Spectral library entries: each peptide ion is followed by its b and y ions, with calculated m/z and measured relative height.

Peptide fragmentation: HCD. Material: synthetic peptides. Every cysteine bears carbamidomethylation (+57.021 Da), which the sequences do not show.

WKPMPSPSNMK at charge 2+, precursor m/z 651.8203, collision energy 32
147.113: 6 [y1+]
278.153: 2 [y2+]
315.182: 15 [b2+]
380.687: 9 [y7++]
392.196: 3 [y3+]
446.207: 1 [y8++]
479.228: 2 [y4+]
494.733: 3 [y9++]
558.781: 7 [y10++]
576.281: 41 [y5+]
663.313: 6 [y6+]
760.366: 85 [y7+]
891.406: 9 [y8+]
988.459: 100 [y9+]

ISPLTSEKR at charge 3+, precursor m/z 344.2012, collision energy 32
175.119: 35 [y1+]
201.123: 10 [b2+]
303.214: 37 [y2+]
415.740: 8 [y7++]
432.257: 5 [y3+]
519.289: 32 [y4+]
620.336: 100 [y5+]
733.420: 57 [y6+]

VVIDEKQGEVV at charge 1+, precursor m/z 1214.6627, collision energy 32
199.144: 100 [b2+]
312.228: 21 [b3+]
427.255: 44 [b4+]
531.277: 7 [y5+]
556.298: 39 [b5+]
659.372: 40 [y6+]
684.393: 20 [b6+]
788.415: 18 [y7+]
812.451: 70 [b7+]
869.473: 20 [b8+]
903.442: 13 [y8+]
998.515: 37 [b9+]
1016.526: 9 [y9+]
1097.584: 14 [b10+]

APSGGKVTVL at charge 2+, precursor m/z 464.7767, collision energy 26
132.102: 16 [y1+]
169.097: 18 [b2+]
231.170: 6 [y2+]
256.129: 4 [b3+]
380.732: 1 [y8++]
399.229: 7 [b9++]
429.258: 100 [y9++]
498.267: 1 [b6+]
597.336: 3 [b7+]
616.403: 2 [y6+]
673.424: 7 [y7+]
698.383: 7 [b8+]
760.456: 26 [y8+]
797.452: 9 [b9+]
857.509: 2 [y9+]

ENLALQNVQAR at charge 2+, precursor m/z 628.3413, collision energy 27
175.119: 11 [y1+]
244.093: 82 [b2+]
246.156: 21 [y2+]
357.177: 57 [b3+]
374.215: 36 [y3+]
414.738: 12 [y7++]
428.214: 31 [b4+]
450.257: 4 [y8++]
473.283: 21 [y4+]
506.799: 12 [y9++]
541.298: 9 [b5+]
587.326: 58 [y5+]
669.357: 3 [b6+]
715.385: 100 [y6+]
783.400: 1 [b7+]
828.469: 89 [y7+]
882.468: 5 [b8+]
899.506: 64 [y8+]
1012.590: 15 [y9+]

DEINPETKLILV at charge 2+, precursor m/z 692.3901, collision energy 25
118.086: 6 [y1+]
231.170: 100 [y2+]
245.077: 49 [b2+]
344.254: 3 [y3+]
358.161: 26 [b3+]
456.792: 13 [y8++]
464.225: 9 [b8++]
472.204: 23 [b4+]
513.813: 12 [y9++]
520.767: 36 [b9++]
570.355: 6 [y10++]
577.309: 32 [b10++]
585.433: 2 [y5+]
633.851: 19 [b11++]
686.481: 2 [y6+]
698.299: 2 [b6+]
799.347: 5 [b7+]
815.524: 2 [y7+]
912.576: 55 [y8+]
927.442: 8 [b8+]
1026.619: 17 [y9+]
1040.526: 44 [b9+]
1139.703: 2 [y10+]
1153.610: 84 [b10+]
1266.694: 5 [b11+]

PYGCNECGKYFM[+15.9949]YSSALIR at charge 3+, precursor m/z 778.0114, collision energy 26
175.119: 13 [y1+]
261.123: 27 [b2+]
318.145: 13 [b3+]
478.175: 7 [b4+]
559.356: 13 [y5+]
615.239: 13 [b10++]
646.388: 27 [y6+]
688.774: 7 [b11++]
721.261: 7 [b6+]
726.371: 13 [y12++]
806.387: 27 [y13++]
809.452: 40 [y7+]
870.908: 7 [y14++]
927.929: 13 [y15++]
956.487: 20 [y8+]
1007.945: 13 [y16++]
1036.455: 100 [y17++]
1103.555: 13 [y9+]
1117.987: 33 [y18++]
1266.619: 13 [y10+]

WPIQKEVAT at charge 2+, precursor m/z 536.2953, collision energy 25
120.066: 39 [y1+]
191.103: 36 [y2+]
284.139: 20 [b2+]
290.171: 2 [y3+]
391.713: 2 [b6++]
394.729: 9 [y7++]
397.223: 13 [b3+]
441.248: 14 [b7++]
443.256: 100 [y8++]
476.766: 62 [b8++]
525.282: 7 [b4+]
547.309: 10 [y5+]
653.377: 4 [b5+]
675.367: 24 [y6+]
782.420: 6 [b6+]
788.451: 26 [y7+]
881.488: 19 [b7+]
885.504: 52 [y8+]
952.525: 13 [b8+]

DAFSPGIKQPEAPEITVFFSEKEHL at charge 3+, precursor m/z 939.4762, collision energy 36
132.102: 10 [y1+]
187.071: 59 [b2+]
269.161: 100 [y2+]
334.140: 90 [b3+]
398.203: 23 [y3+]
421.172: 48 [b4+]
445.224: 14 [y7++]
518.759: 10 [y8++]
521.272: 9 [b10++]
526.298: 50 [y4+]
568.293: 17 [y9++]
575.246: 14 [b6+]
655.341: 26 [y5+]
675.359: 8 [y11++]
688.330: 25 [b7+]
734.359: 12 [b14++]
742.373: 67 [y6+]
788.406: 17 [y13++]
841.425: 8 [b16++]
889.441: 64 [y7+]
944.484: 49 [b9+]
1036.510: 92 [y8+]
1135.578: 31 [y9+]
1170.579: 14 [b11+]
1236.626: 40 [y10+]
1241.616: 29 [b12+]
1349.710: 16 [y11+]

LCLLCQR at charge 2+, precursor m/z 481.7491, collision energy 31
175.119: 14 [y1+]
274.122: 40 [b2+]
303.178: 5 [y2+]
387.206: 8 [b3+]
425.207: 6 [y6++]
463.208: 27 [y3+]
500.290: 2 [b4+]
576.292: 48 [y4+]
689.376: 100 [y5+]
849.407: 36 [y6+]

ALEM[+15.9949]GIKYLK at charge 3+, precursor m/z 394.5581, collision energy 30
147.113: 100 [y1+]
185.128: 38 [b2+]
260.197: 33 [y2+]
361.234: 14 [y6++]
423.260: 51 [y3+]
434.752: 52 [y7++]
499.273: 63 [y8++]
551.355: 52 [y4+]
555.815: 40 [y9++]
664.439: 8 [y5+]
721.461: 83 [y6+]
868.496: 24 [y7+]
997.539: 5 [y8+]

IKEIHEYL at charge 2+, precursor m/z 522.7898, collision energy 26
132.102: 41 [y1+]
242.186: 18 [b2+]
295.165: 39 [y2+]
375.711: 16 [b6++]
457.243: 82 [b7++]
466.248: 92 [y7++]
561.267: 21 [y4+]
621.372: 18 [b5+]
674.351: 15 [y5+]
750.414: 30 [b6+]
803.393: 100 [y6+]
913.478: 30 [b7+]
931.488: 44 [y7+]

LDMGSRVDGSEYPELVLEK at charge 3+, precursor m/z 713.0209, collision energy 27
147.113: 8 [y1+]
229.118: 28 [b2+]
276.155: 6 [y2+]
360.159: 2 [b3+]
389.239: 13 [y3+]
414.247: 61 [y7++]
488.308: 7 [y4+]
495.779: 13 [y8++]
574.256: 6 [b11++]
601.392: 11 [y5+]
655.788: 4 [b12++]
660.313: 3 [b6+]
730.435: 10 [y6+]
759.382: 3 [b7+]
768.835: 3 [b14++]
817.425: 4 [y14++]
827.487: 100 [y7+]
860.941: 3 [y15++]
874.409: 7 [b8+]
889.452: 38 [y16++]
931.430: 4 [b9+]
954.972: 68 [y17++]
990.551: 15 [y8+]
1012.486: 36 [y18++]
1018.462: 7 [b10+]
1147.505: 51 [b11+]
1263.647: 3 [y11+]
1310.568: 18 [b12+]

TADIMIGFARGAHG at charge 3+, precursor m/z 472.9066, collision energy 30
173.092: 46 [b2+]
213.098: 15 [y2+]
288.119: 39 [b3+]
341.157: 3 [y4+]
358.185: 3 [y7++]
386.696: 19 [y8++]
401.203: 3 [b4+]
443.238: 36 [y9++]
497.258: 3 [y5+]
508.758: 57 [y10++]
565.300: 16 [y11++]
568.295: 12 [y6+]
622.814: 35 [y12++]
658.332: 7 [y13++]
715.363: 12 [y7+]
772.385: 100 [y8+]
885.469: 39 [y9+]
1016.509: 19 [y10+]